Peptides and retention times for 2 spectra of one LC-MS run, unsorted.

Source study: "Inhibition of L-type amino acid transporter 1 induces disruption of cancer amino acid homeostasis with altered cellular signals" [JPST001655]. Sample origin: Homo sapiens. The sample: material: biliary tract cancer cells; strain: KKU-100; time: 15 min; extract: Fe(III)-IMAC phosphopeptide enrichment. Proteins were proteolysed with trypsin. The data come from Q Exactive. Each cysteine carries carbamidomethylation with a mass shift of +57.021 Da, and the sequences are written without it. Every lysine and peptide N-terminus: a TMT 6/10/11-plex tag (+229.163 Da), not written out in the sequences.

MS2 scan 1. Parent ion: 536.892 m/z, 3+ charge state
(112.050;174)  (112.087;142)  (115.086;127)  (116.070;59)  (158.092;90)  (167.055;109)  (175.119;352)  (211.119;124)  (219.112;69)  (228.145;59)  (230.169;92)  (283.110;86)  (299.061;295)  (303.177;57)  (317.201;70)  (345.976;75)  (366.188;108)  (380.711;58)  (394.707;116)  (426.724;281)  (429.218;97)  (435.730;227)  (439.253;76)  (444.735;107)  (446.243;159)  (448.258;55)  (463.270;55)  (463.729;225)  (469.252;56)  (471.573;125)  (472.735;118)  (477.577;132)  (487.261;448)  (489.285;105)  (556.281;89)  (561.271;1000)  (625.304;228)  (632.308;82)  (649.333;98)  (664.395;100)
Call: SEDARS[Phospho]S[Phospho]PSQR - 95%
Ion assignments:
| m/z | ion |
|---|---|
| 561.27 | b3 |
| 487.26 | y4 |
| 175.12 | y1 |
| 446.24 | b2 |
| 112.09 | imm(R-NH3) |
| 394.71 | b5 2+ |
| 429.22 | b6-H3PO4 2+ |
| 230.17 | cleaved tag |
| 158.09 | y1-NH3 |
| 556.28 | y5-H3PO4 |
| 632.31 | b4 |
| 317.20 | b1 |
| 228.15 | internal AR |
| 303.18 | y2 |
| 469.25 | y4-H2O |
Elution time: 24.6 minutes

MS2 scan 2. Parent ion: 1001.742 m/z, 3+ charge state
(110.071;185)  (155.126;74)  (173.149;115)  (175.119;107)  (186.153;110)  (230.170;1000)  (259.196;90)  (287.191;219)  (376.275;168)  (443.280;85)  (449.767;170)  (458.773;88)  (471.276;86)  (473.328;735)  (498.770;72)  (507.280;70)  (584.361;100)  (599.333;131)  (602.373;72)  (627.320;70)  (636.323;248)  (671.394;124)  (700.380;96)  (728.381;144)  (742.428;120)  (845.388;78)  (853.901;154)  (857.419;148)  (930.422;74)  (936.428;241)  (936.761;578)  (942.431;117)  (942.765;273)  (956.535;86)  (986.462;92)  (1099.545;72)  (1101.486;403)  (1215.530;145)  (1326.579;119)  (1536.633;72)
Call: GPSQEEEDNHS[Phospho]DEEDRAS[Phospho]EPK - 90%
Ion assignments:
| m/z | ion |
|---|---|
| 230.17 | cleaved tag |
| 473.33 | y2 |
| 1101.49 | b8 |
| 636.32 | y9-H3PO4 2+ |
| 287.19 | b1 |
| 110.07 | imm(H) |
| 449.77 | y6-H3PO4 2+ |
| 376.28 | y1 |
| 857.42 | b6 |
| 1215.53 | b9 |
| 728.38 | b5 |
| 599.33 | b4 |
| 671.39 | y4-H3PO4 |
| 742.43 | y5-H3PO4 |
| 584.36 | y3-H2O |
| 700.38 | a5 |
| 986.46 | b7 |
| 259.20 | a1 |
| 471.28 | b3 |
| 443.28 | a3 |
| 1536.63 | b12-H3PO4 |
| 602.37 | y3 |
| 507.28 | y7-H3PO4 2+ |
Elution time: 41.5 minutes